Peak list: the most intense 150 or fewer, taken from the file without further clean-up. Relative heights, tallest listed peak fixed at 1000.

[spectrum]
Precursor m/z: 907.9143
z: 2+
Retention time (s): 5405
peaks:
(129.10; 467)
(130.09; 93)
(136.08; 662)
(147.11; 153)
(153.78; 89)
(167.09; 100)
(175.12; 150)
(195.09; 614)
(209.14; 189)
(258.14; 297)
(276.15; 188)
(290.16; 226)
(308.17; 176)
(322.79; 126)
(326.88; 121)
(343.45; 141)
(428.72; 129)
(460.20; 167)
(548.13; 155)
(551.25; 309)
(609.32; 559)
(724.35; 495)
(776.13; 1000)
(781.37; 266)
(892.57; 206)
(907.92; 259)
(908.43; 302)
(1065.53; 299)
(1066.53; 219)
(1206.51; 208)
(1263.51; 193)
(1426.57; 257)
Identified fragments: 147.11 y1 +K | 276.15 y2 +E | 609.32 y5 +GYL | 724.35 y6 +N[Deamidated] | 195.09 b2 +HG | 308.17 b3 +I | 551.25 b5 +QD | 1206.51 b10 | 1426.57 b12 +GY | 129.10 y1-H2O | 130.09 y1-NH3 | 258.14 y2-H2O | 290.16 b3-H2O | 167.09 a2 | 136.08 Imm-Y
Best candidate: HGIQDFTYEN[Deamidated]GYLEK
Probability correct: 0.99
Modified residues: deamidation on N10; Formula: C82H115N19O28; Theoretical neutral mass: 1813.8159 Da; Error: -1.0 ppm; Intensity explained: 54%; Backbone bonds with an ion: 8 of 14; Neutral mass: 1813.814 Da

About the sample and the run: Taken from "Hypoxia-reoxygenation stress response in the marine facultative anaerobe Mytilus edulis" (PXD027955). The sample was prepared from Mytilus edulis. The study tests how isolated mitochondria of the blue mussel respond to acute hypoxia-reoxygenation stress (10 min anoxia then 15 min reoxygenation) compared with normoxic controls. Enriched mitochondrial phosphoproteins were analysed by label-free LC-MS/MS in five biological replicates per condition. Sample conditions: material: digestive gland mitochondria; extract: phosphoprotein enrichment; treatment: normoxic control. Peptides were generated by digestion with trypsin. Source instrument: Q Exactive.